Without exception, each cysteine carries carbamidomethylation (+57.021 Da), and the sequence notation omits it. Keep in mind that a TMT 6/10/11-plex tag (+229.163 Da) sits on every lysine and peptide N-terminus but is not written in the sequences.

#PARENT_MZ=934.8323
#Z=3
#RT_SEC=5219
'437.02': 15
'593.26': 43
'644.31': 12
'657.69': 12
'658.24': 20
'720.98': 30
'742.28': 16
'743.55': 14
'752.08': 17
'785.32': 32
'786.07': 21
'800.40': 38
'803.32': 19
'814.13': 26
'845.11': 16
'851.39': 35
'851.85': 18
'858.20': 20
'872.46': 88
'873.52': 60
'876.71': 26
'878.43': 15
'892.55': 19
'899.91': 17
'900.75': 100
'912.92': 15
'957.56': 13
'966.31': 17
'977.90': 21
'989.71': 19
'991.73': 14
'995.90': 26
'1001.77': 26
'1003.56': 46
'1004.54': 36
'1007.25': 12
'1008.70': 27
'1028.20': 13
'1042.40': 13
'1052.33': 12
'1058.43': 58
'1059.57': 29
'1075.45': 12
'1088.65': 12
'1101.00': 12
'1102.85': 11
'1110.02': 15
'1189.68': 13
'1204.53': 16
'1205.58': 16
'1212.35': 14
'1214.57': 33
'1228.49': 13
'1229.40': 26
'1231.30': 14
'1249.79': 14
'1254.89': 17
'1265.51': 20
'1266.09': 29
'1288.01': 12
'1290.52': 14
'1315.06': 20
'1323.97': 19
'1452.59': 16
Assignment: DVTGTIELPEGVEMVMPGDNIK
Match confidence: high
Molecular formula: C116[13C]8H206N26[15N]2O40S2
Calculated monoisotopic mass: 2801.4597 Da
Intensity explained: 40%
Bonds covered: 7 of 21
Protein: Elongation factor Tu (tufA, P0A6N3)
Residues: 337-358
Organism: Escherichia coli
Neutral mass: 2801.475 Da
Order not shown by the fragments: D1-L8, P9-V12, P17-I21
Identified fragments:
  872.46 y6
  437.02 y6^2+
  1003.56 y7
  1058.43 b8
  720.98 b12^2+
  785.32 b13^2+
  851.39 b14^2+
  900.75 b15^2+
  966.31 b16^2+
  1214.57 b21^2+
  1101.00 y18^2+ or b19^2+
  873.52 y6 13C
  1004.54 y7 13C
  1059.57 b8 13C

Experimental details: The analysed material came from Escherichia coli. Experimental condition: strain: DH5-alpha; material: cell lysate digest; medium: LB broth. Enzymatic digestion was performed using trypsin. Mass spectrometer Orbitrap Fusion, fragmentation CID. Fragments were measured at unit resolution, so match them within 0.5 m/z.